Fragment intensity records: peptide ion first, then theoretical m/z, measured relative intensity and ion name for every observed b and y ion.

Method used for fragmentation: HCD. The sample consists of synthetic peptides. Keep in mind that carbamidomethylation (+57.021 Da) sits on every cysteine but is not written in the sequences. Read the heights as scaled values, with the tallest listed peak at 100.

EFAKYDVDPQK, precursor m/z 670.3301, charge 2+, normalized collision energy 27
• mz 372.224 intens 100 [y3]
• mz 968.436 intens 37 [b8]
• mz 864.410 intens 27 [y7]
• mz 532.275 intens 12 [y9 2+]
• mz 701.346 intens 11 [y6]
• mz 277.118 intens 9 [b2]
• mz 586.320 intens 9 [y5]
• mz 605.809 intens 8 [y10 2+]
• mz 1063.542 intens 8 [y9]
• mz 147.113 intens 7 [y1]
• mz 496.756 intens 7 [y8 2+]
• mz 992.505 intens 7 [y8]
• mz 639.314 intens 6 [b5]
• mz 754.341 intens 6 [b6]
• mz 348.155 intens 5 [b3]
• mz 487.251 intens 5 [y4]
• mz 853.409 intens 4 [b7]
• mz 275.171 intens 3 [y2]
• mz 476.250 intens 3 [b4]
• mz 1193.547 intens 3 [b10]

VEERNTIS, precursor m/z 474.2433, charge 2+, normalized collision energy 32
• mz 729.353 intens 100 [b6]
• mz 719.368 intens 28 [y6]
• mz 848.411 intens 25 [y7]
• mz 229.118 intens 17 [b2]
• mz 628.305 intens 17 [b5]
• mz 365.180 intens 14 [b6 2+]
• mz 106.050 intens 13 [y1]
• mz 842.437 intens 7 [b7]
• mz 590.326 intens 4 [y5]
• mz 219.134 intens 3 [y2]
• mz 314.656 intens 3 [b5 2+]
• mz 514.262 intens 3 [b4]

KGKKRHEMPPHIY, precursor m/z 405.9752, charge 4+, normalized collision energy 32
• mz 626.330 intens 100 [y5]
• mz 182.081 intens 62 [y1]
• mz 364.875 intens 52 [b9 3+]
• mz 498.282 intens 51 [b8 2+]
• mz 529.277 intens 45 [y4]
• mz 595.335 intens 41 [b10 2+]
• mz 432.224 intens 37 [y3]
• mz 546.808 intens 34 [b9 2+]
• mz 295.165 intens 32 [y2]
• mz 313.668 intens 25 [y5 2+]
• mz 332.524 intens 17 [b8 3+]
• mz 397.226 intens 17 [b10 3+]
• mz 432.762 intens 15 [b7 2+]
• mz 663.864 intens 14 [b11 2+]
• mz 186.124 intens 8 [b2]
• mz 368.240 intens 8 [b6 2+]
• mz 442.912 intens 8 [b11 3+]
• mz 288.844 intens 3 [b7 3+]
• mz 479.259 intens 3 [y11 3+]

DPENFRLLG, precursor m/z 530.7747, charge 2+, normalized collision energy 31
• mz 719.420 intens 100 [y6]
• mz 848.462 intens 92 [y7]
• mz 473.261 intens 46 [y8 2+]
• mz 605.377 intens 41 [y5]
• mz 213.087 intens 36 [b2]
• mz 872.426 intens 28 [b7]
• mz 380.175 intens 23 [b6 2+]
• mz 342.130 intens 20 [b3]
• mz 458.309 intens 20 [y4]
• mz 759.342 intens 18 [b6]
• mz 189.123 intens 13 [y2]
• mz 436.717 intens 11 [b7 2+]
• mz 456.173 intens 7 [b4]

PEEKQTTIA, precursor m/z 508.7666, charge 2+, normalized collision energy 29
• mz 814.394 intens 100 [b7]
• mz 407.701 intens 56 [b7 2+]
• mz 203.139 intens 49 [y2]
• mz 227.103 intens 38 [b2]
• mz 919.473 intens 29 [y8]
• mz 790.430 intens 28 [y7]
• mz 464.243 intens 24 [b8 2+]
• mz 356.145 intens 23 [b3]
• mz 612.299 intens 23 [b5]
• mz 713.346 intens 21 [b6]
• mz 484.240 intens 20 [b4]
• mz 357.177 intens 10 [b6 2+]
• mz 661.388 intens 9 [y6]
• mz 927.478 intens 5 [b8]
• mz 304.187 intens 3 [y3]

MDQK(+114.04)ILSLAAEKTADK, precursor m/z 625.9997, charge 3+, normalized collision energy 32
• mz 833.436 intens 100 [y8]
• mz 762.399 intens 87 [y7]
• mz 147.113 intens 47 [y1]
• mz 1033.552 intens 46 [y10]
• mz 691.362 intens 38 [y6]
• mz 562.320 intens 37 [y5]
• mz 730.355 intens 36 [b5]
• mz 1146.636 intens 32 [y11]
• mz 417.222 intens 31 [y8 2+]
• mz 434.225 intens 28 [y4]
• mz 872.976 intens 26 [y15 2+]
• mz 573.822 intens 22 [y11 2+]
• mz 946.520 intens 20 [y9]
• mz 517.280 intens 19 [y10 2+]
• mz 617.271 intens 19 [b4]
• mz 247.075 intens 17 [b2]
• mz 381.703 intens 17 [y7 2+]
• mz 630.364 intens 16 [y12 2+]
• mz 751.433 intens 16 [y13 2+]
• mz 930.471 intens 14 [b7]
• mz 1259.721 intens 13 [y12]
• mz 333.177 intens 12 [y3]
• mz 843.439 intens 12 [b6]
• mz 473.764 intens 11 [y9 2+]
• mz 865.443 intens 11 [b15 2+]
• mz 262.140 intens 10 [y2]
• mz 465.739 intens 10 [b7 2+]
• mz 375.133 intens 9 [b3]

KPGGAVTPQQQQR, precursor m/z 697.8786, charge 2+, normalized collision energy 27
• mz 633.831 intens 100 [y12 2+]
• mz 784.406 intens 66 [y6]
• mz 1169.602 intens 56 [y11]
• mz 885.454 intens 49 [y7]
• mz 226.155 intens 34 [b2]
• mz 611.351 intens 30 [b7]
• mz 1266.655 intens 29 [y12]
• mz 510.303 intens 26 [b6]
• mz 984.522 intens 18 [y8]
• mz 411.235 intens 15 [b5]
• mz 1112.581 intens 10 [y10]
• mz 431.236 intens 7 [y3]
• mz 1055.559 intens 7 [y9]
• mz 340.198 intens 6 [b4]
• mz 1092.580 intens 6 [b11]
• mz 1220.638 intens 6 [b12]
• mz 175.119 intens 5 [y1]
• mz 585.305 intens 5 [y11 2+]
• mz 610.823 intens 5 [b12 2+]

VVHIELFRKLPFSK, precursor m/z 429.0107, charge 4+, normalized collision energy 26
• mz 505.633 intens 100 [y12 3+]
• mz 538.656 intens 36 [y13 3+]
• mz 689.416 intens 9 [y11 2+]
• mz 632.874 intens 8 [y10 2+]
• mz 239.637 intens 7 [y4 2+]
• mz 459.947 intens 7 [y11 3+]
• mz 478.266 intens 7 [y4]
• mz 199.144 intens 6 [b2]
• mz 234.145 intens 5 [y2]
• mz 336.203 intens 5 [b3]
• mz 568.353 intens 5 [y9 2+]
• mz 147.113 intens 3 [y1]
• mz 381.213 intens 3 [y3]
• mz 511.811 intens 3 [y8 2+]
• mz 561.843 intens 3 [b9 2+]
• mz 379.238 intens 2 [y9 3+]
• mz 412.592 intens 2 [b10 3+]
• mz 618.385 intens 2 [b10 2+]
• mz 444.943 intens 1 [b11 3+]
• mz 493.966 intens 1 [b12 3+]
• mz 578.330 intens 1 [b5]

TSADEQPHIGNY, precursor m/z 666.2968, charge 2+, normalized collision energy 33
• mz 700.341 intens 100 [y6]
• mz 189.087 intens 41 [b2]
• mz 603.289 intens 25 [y5]
• mz 1072.469 intens 23 [y9]
• mz 1143.506 intens 22 [y10]
• mz 375.151 intens 13 [b4]
• mz 957.442 intens 13 [y8]
• mz 466.230 intens 8 [y4]
• mz 182.081 intens 7 [y1]
• mz 828.400 intens 7 [y7]
• mz 504.194 intens 5 [b5]
• mz 1230.539 intens 5 [y11]
• mz 296.124 intens 4 [y2]
• mz 866.364 intens 4 [b8]
• mz 260.124 intens 3 [b3]
• mz 353.146 intens 3 [y3]
• mz 632.252 intens 3 [b6]
• mz 979.448 intens 2 [b9]
• mz 1036.469 intens 2 [b10]